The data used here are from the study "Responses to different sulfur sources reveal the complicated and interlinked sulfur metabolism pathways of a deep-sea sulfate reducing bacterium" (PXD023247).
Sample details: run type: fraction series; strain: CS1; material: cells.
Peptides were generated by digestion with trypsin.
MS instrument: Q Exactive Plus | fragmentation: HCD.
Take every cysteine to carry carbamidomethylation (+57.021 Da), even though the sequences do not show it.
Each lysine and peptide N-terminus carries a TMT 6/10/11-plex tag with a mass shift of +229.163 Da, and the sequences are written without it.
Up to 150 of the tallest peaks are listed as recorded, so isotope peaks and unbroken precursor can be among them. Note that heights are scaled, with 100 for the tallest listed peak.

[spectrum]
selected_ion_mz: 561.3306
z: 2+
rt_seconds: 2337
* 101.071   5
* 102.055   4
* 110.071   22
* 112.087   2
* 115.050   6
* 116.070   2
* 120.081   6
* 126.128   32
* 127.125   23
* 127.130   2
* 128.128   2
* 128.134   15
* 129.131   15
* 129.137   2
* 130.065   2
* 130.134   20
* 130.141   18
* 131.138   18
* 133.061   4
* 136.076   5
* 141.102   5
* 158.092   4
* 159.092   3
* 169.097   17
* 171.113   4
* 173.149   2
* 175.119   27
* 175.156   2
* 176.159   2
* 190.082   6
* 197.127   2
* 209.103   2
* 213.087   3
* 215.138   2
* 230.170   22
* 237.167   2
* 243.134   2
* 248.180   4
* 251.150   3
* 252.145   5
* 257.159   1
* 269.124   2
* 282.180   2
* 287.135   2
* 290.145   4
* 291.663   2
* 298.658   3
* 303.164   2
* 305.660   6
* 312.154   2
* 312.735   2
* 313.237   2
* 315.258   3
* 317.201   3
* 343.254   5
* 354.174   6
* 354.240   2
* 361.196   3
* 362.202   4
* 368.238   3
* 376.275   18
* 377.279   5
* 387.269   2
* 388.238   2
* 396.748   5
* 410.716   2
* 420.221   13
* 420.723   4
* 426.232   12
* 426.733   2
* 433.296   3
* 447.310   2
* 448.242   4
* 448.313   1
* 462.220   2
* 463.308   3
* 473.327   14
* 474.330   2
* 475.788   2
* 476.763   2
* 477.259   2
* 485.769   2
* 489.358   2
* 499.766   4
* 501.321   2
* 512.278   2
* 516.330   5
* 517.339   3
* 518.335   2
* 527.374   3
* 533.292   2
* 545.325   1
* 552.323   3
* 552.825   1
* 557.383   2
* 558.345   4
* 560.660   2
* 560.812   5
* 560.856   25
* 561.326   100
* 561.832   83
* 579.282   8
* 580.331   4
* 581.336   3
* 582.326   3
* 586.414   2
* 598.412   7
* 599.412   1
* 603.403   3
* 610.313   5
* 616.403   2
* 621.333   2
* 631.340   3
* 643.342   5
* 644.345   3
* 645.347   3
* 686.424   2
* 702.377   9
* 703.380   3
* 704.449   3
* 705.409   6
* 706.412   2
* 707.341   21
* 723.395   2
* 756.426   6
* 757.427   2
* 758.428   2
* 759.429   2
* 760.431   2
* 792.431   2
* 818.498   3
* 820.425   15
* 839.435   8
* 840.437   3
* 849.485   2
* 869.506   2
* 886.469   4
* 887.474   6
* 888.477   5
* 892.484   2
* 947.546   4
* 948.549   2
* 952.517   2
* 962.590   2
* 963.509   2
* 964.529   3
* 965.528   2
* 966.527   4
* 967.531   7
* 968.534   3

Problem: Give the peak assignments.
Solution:
| m/z | ion |
|---|---|
| 175.119 | y1 +R |
| 621.333 | y5 |
| 317.201 | b1 +S |
| 388.238 | b2 +A |
| 501.321 | b3 +L |
| 558.345 | b4 +G |
| 705.409 | b5 +F |
| 818.498 | b6 +L |
| 947.546 | b7 +E |
| 158.092 | y1-17 |
| 287.135 | y2-17 |
| 473.327 | a3 |
| 552.323 | precursor-18(2+) |
| 561.326 | precursor(2+) |
| 102.055 | imm. E |
| 112.087 | imm. R-17 |
| 120.081 | imm. F |
| 230.170 | cleaved tag |
| 126.128 | tag reporter |
| 127.125 | tag reporter |
| 127.130 | tag reporter |
| 128.128 | tag reporter |
| 128.134 | tag reporter |
| 129.131 | tag reporter |
| 129.137 | tag reporter |
| 130.134 | tag reporter |
| 130.141 | tag reporter |
| 131.138 | tag reporter |
| 474.330 | a3+i |
| 552.825 | precursor-18(2+)+i |
| 561.832 | precursor(2+)+i |
| 706.412 | b5+i |
| 948.549 | b7+i |

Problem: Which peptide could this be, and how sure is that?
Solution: SALGFLER
Estimated confidence: high
Alternatives: nothing close
Another precursor seems to contribute: ILAAHGWTNIK [z=3] - y1 376.275, y2 489.358, b3 527.374, b4 598.412, y3 603.403, y4 704.449